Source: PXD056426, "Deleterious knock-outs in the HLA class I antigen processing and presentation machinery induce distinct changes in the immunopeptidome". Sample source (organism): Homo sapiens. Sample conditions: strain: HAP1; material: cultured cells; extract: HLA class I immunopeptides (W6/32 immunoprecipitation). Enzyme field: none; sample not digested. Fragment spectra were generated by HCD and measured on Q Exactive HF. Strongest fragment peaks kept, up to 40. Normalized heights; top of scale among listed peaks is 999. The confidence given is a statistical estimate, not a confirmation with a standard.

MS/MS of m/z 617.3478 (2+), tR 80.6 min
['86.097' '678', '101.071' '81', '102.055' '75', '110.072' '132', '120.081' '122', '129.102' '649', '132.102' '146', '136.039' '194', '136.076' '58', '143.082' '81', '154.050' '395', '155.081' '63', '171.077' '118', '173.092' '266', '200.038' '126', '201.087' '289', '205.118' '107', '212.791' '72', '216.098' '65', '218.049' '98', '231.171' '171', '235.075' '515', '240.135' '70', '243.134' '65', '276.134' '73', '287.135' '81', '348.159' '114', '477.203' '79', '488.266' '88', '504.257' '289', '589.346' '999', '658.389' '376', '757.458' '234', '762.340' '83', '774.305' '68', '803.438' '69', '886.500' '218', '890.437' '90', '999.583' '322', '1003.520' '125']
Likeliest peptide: AETGQFQKIVL
Assignment confidence: 0.99
Precursor mass error: +3.7 ppm | Intensity explained: 28% | Cleavages seen: 5 of 10 | Protein match: Clathrin heavy chain 2 (CLTCL1, P53675) | Residues: 493-503 | Species: Homo sapiens | Measured neutral mass: 1232.681 Da
Identified fragments: 86.097 is imm L/I | 101.071 is imm Q | 102.055 is imm E | 120.081 is imm F | 132.102 is y1 | 173.092 is a2 | 201.087 is b2 | 231.171 is y2 | 287.135 is int TGQ | 762.340 is b7 | 890.437 is b8 | 1003.520 is b9